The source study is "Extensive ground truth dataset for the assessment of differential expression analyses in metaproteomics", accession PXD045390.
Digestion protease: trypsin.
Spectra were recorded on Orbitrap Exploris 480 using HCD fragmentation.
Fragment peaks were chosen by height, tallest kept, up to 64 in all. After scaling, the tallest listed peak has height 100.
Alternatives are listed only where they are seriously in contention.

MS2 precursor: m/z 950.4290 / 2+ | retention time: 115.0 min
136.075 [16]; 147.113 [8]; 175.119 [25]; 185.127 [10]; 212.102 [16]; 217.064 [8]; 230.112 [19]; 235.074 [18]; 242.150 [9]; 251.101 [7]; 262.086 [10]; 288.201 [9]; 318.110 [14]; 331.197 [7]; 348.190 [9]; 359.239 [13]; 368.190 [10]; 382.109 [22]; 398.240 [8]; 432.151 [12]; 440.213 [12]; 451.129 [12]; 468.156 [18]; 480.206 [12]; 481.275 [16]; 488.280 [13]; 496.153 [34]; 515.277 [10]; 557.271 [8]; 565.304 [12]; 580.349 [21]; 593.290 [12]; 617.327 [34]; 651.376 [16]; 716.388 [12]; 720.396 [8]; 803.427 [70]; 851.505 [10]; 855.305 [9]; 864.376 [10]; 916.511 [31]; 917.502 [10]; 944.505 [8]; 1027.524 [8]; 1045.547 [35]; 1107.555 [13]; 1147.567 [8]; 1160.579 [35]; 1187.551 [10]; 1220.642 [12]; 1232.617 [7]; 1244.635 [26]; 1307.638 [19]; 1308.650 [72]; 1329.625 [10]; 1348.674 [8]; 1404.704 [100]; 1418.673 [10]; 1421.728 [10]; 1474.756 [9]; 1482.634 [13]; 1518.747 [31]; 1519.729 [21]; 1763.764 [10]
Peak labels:
y1+ 175.119
y2+ 288.201
y3+ 359.239
y4+ 488.280
y5+ 617.327
y6+ 716.388
y7+ 803.427
y8+ 916.511
y9+ 1045.547
y10+ 1160.579
y11+ 1307.638
y12+ 1404.704
y13+ 1518.747
b2+ 235.074
b3+ 382.109
b4+ 496.153
b7+ 855.305
y9-H2O+ 1027.524
b2-H2O+ 217.064
b3-CH4SO+ 318.110
b4-CH4SO+ 432.151
a4+ 468.156
internal AL 185.127
internal NP 212.102
internal M[+15.9949]N 262.086
Interpretation: M[+15.9949]SM[+15.9949]NPFDEISVEEALR (confident)
Mods: oxidation on M1 and oxidation on M3; Calculated mass: 1898.8390 Da; Share of listed intensity explained: 54%; Bonds covered: 14 of 15; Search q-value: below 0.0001; Stretches of unproven order: M1-S2